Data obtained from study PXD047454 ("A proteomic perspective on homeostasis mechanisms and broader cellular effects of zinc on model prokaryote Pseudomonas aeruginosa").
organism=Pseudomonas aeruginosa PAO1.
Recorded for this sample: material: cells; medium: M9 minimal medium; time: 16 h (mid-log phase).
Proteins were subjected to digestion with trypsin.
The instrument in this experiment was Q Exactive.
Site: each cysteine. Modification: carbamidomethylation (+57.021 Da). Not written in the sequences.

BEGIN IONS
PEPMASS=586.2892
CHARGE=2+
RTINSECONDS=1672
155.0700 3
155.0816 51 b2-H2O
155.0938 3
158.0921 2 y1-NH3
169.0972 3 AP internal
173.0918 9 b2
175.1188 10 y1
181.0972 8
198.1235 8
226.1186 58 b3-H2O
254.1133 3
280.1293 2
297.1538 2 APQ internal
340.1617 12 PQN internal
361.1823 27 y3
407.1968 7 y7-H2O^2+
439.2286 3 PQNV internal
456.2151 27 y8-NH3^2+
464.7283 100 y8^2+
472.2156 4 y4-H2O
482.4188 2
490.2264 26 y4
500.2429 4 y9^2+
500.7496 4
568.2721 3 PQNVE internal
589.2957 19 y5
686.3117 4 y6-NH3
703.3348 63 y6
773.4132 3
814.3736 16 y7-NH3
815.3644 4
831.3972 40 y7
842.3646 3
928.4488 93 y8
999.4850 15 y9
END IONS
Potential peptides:
1. ATAPQNVEGER [99%]
Molecular formula: C47H78N16O19 | Calculated mass: 1170.5629 Da | Error: +0.8 ppm | Intensity explained: 93% | Bonds covered: 8 of 10 | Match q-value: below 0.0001 | Taxon: Pseudomonas aeruginosa